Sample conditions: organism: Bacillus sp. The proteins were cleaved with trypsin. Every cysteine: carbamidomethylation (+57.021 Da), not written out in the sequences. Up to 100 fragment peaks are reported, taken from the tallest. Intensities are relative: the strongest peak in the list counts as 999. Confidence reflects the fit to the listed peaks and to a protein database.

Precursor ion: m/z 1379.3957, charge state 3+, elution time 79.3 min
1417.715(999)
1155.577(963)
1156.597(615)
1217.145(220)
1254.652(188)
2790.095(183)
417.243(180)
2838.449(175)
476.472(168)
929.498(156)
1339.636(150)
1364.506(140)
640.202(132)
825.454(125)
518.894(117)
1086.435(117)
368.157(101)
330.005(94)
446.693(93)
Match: EQQAELSILHVGREAVVTTSSLTGIVYVPEHFIDEIR (low, 60%)
Measured neutral mass: 4135.165 Da
Assigned peaks: 417.243 (y3 +EIR), 929.498 (y7), 1155.577 (y9 +PE), 1254.652 (y10 +V), 1417.715 (y11 +Y), 368.157 (b3-H2O), 1217.145 (b23-NH3++)